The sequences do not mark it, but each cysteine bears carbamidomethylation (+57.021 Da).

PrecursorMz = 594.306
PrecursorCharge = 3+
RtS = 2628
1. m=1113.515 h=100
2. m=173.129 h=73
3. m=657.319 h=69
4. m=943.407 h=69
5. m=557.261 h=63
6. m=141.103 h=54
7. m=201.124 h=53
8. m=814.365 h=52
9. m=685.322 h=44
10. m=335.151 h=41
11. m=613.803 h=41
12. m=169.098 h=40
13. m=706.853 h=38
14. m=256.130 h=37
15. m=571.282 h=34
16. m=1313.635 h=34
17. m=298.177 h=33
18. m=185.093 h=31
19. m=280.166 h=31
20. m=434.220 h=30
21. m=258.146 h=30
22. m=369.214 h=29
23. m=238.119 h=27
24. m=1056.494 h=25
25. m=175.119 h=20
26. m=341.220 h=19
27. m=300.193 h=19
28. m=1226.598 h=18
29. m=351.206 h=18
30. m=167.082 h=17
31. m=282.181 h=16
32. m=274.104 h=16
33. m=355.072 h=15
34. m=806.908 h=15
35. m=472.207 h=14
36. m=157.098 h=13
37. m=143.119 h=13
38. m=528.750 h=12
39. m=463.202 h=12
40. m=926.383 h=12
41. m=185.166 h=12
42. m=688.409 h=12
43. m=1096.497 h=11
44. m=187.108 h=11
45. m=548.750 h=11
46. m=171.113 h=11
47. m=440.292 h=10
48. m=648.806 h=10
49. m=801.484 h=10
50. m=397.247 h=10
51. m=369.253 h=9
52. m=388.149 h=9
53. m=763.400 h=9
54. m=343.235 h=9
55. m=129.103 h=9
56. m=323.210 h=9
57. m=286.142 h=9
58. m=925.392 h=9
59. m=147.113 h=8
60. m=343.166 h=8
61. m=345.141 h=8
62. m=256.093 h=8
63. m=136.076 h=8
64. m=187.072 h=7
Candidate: APSLVSLGLEENHVCR - 0.99
PTMs: only the fixed ones | Theoretical neutral mass: 1779.8938 Da | Backbone bonds with an ion: 14 of 15 | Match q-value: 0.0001 | Measured neutral mass: 1779.896 Da
Marked peaks: 175.119: y1, 335.151: y2, 434.220: y3, 571.282: y4, 286.142: y4++, 685.322: y5, 343.166: y5++, 814.365: y6, 943.407: y7, 472.207: y7++, 1056.494: y8, 528.750: y8++, 1113.515: y9, 557.261: y9++, 1226.598: y10, 613.803: y10++, 1313.635: y11, 657.319: y11++, 706.853: y12++, 763.400: y13++, 806.908: y14++, 169.098: b2, 256.130: b3, 369.214: b4, 925.392: y7-H2O, 926.383: y7-NH3, 463.202: y7-H2O++, 1096.497: y9-NH3, 548.750: y9-NH3++, 648.806: y11-NH3++, 238.119: b3-H2O, 351.206: b4-H2O, 141.103: a2, 341.220: a4, 143.119: LG-CO internal, 157.098: PS-CO internal, 167.082: PS-H2O internal, 171.113: LG internal, 173.129: SL-CO internal, 185.093: PS internal, 187.108: VS internal, 201.124: SL internal, 258.146: SLG internal, 280.166: PSL-H2O internal, 282.181: SLV-H2O internal, 298.177: PSL internal, 300.193: SLV internal, 397.247: PSLV internal

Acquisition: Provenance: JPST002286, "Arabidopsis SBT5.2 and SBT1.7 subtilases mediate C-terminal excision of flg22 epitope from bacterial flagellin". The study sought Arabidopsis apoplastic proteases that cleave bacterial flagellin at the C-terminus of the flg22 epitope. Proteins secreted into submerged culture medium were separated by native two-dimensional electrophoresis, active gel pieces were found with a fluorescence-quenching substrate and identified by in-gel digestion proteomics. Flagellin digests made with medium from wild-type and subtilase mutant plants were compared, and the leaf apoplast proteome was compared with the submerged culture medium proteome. The sample: organism: Arabidopsis thaliana; strain: Columbia; material: submerged culture medium; genotype: wild type; medium: B5 liquid medium with 1% sucrose; extract: Lys-C/trypsin digest. Proteolysis was carried out with trypsin. Spectra were recorded on Q Exactive using HCD fragmentation.